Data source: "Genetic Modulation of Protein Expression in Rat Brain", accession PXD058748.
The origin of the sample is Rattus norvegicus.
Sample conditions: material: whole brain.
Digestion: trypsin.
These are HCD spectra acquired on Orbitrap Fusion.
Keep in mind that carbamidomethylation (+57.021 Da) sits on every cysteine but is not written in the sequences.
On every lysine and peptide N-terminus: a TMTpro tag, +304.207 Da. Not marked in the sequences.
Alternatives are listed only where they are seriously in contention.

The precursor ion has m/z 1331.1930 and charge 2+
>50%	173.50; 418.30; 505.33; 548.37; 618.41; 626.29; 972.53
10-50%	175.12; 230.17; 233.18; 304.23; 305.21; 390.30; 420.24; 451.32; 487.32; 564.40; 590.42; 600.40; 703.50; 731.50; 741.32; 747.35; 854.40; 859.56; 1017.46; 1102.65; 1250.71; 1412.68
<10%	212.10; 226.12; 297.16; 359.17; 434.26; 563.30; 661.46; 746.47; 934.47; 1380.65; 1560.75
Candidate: ISLLQNEFPQAVYIDSYNSR
Estimated confidence: confident
Close rivals: none
Modified residues: only the fixed ones
Molecular formula: C114[13C]7H186N28[15N]2O37
Theoretical neutral mass: 2660.3771 Da
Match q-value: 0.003
Protein match: NADH dehydrogenase [ubiquinone] 1 alpha subcomplex assembly factor 3 (Ndufaf3, O08776)
Location: 48-67
Neutral mass: 2660.371 Da
Fragment ions: y1+ (175.12) | int(PQ) (226.12) | int(PQA) (297.16) | cleaved tag (305.21) | y3-NH3+ (359.17) | a1+ (390.30) | b1+ (418.30) | b2-H2O+ (487.32) | b2+ (505.33) | a3+ (590.42) | b3-H2O+ (600.40) | b3+ (618.41) | y5+ (626.29) | a4+ (703.50) | b4+ (731.50) | y6+ (741.32) | y7+ (854.40) | b5+ (859.56) | y8+ (1017.46) | b7+ (1102.65) | y12+ (1412.68)